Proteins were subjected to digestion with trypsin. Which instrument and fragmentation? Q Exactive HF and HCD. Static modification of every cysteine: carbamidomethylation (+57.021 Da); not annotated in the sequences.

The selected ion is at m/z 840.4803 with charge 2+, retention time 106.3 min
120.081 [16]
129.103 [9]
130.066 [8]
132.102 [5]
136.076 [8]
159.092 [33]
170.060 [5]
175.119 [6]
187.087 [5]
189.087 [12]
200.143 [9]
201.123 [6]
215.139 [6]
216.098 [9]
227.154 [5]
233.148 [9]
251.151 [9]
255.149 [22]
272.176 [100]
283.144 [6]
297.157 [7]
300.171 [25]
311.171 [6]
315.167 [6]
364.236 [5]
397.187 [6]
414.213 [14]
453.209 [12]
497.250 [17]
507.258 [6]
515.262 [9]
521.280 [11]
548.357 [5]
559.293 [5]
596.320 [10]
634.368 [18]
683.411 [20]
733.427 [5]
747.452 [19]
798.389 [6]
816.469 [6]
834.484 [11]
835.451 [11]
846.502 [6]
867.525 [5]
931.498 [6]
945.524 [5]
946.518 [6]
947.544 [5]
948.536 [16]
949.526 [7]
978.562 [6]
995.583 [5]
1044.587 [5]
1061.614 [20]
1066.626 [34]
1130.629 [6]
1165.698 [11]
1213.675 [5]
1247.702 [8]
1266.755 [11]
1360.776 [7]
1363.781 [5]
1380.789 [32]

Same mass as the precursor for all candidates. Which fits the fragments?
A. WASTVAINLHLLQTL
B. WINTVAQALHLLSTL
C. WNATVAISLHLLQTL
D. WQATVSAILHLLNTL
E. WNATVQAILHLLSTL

Selected: B, WINTVAQALHLLSTL.

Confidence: 99%
Peak annotations: 132.102: y1 | 233.148: y2 | 683.411: y6 | 867.525: y8 | 995.583: y9 | 1066.626: y10 | 1165.698: y11 | 1266.755: y12 | 1380.789: y13 | 300.171: b2 | 414.213: b3 | 515.262: b4 | 1247.702: b11 | 1360.776: b12 | 215.139: y2-H2O | 978.562: y9-NH3 | 1363.781: y13-NH3 | 397.187: b3-NH3 | 497.250: b4-H2O | 596.320: b5-H2O | 559.293: b10-NH3++ | 272.176: a2 | 189.087: internal ST | 201.123: internal TV | 216.098: internal NT | 251.151: internal LH | 297.157: internal NTV-H2O | 315.167: internal NTV | 364.236: internal LHL | 159.092: W immonium